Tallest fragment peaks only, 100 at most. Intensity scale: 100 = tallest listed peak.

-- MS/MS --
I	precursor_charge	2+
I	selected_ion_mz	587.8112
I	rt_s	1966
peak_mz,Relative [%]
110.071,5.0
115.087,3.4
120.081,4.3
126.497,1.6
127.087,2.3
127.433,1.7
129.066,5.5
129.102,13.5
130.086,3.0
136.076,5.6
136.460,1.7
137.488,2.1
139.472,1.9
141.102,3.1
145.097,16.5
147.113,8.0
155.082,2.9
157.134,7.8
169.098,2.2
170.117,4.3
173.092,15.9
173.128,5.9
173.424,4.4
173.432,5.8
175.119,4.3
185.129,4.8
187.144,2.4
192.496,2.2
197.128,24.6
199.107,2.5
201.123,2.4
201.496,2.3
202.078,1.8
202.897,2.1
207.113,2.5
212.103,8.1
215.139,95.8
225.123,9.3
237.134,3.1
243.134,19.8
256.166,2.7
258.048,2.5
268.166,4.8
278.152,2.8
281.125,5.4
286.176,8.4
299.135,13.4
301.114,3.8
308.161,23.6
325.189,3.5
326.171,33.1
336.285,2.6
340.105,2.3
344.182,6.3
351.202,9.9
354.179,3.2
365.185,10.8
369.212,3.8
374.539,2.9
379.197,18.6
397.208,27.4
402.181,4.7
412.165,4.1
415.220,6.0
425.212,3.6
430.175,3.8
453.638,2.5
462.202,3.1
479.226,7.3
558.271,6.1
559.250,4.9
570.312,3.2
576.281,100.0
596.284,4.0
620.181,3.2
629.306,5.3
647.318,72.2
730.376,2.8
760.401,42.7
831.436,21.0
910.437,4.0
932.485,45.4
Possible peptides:
#1 EITALAPNSMK, firm
Mods: none
Elemental formula: C50H87N13O17S
Calculated mass: 1173.6064 Da
Mass error: +1.3 ppm
Share of listed intensity explained: 75%
Protein's organism: Beta vulgaris
Residues whose order the peaks leave open: E1-I2
Assignments: 147.113 is y1, 278.152 is y2, 365.185 is y3, 479.226 is y4, 576.281 is y5, 647.318 is y6, 760.401 is y7, 831.436 is y8, 932.485 is y9, 243.134 is b2, 344.182 is b3, 415.220 is b4, 129.102 is y1-H2O, 130.086 is y1-NH3, 462.202 is y4-NH3, 558.271 is y5-H2O, 559.250 is y5-NH3, 629.306 is y6-H2O, 225.123 is b2-H2O, 326.171 is b3-H2O, 397.208 is b4-H2O, 215.139 is a2, 141.102 is AP-CO internal, 145.097 is TA-CO internal, 155.082 is TA-H2O internal, 157.134 is AL-CO internal, 169.098 is AP internal, 173.092 is TA internal, 185.129 is AL internal, 212.103 is PN internal, 256.166 is ALA internal, 268.166 is ITA-H2O internal, 281.125 is PNS-H2O internal, 286.176 is ITA internal, 299.135 is PNS internal, 430.175 is PNSM internal

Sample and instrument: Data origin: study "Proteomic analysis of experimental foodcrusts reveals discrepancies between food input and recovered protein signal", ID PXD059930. Salmon, beef fat and beetroot were mixed in 20% steps (21 mixtures), cooked repeatedly in ceramic vessels and the charred foodcrust was sampled after the 1st, 5th and 9th cooking and after 52 days of burial. Proteomics tested how well the recovered proteins reflect the food input. This deposit holds a few food reference runs and a foodcrust run. Foodcrust extracted in 6 M GuHCl, reduced/alkylated (TCEP/CAA), SP3 bead clean-up, trypsin digestion, C18 ZipTip desalting; nanoLC C18 on Orbitrap Fusion, positive mode DDA top12, HCD. Proteolysis: trypsin. Instrument and fragmentation method: Orbitrap Fusion, HCD.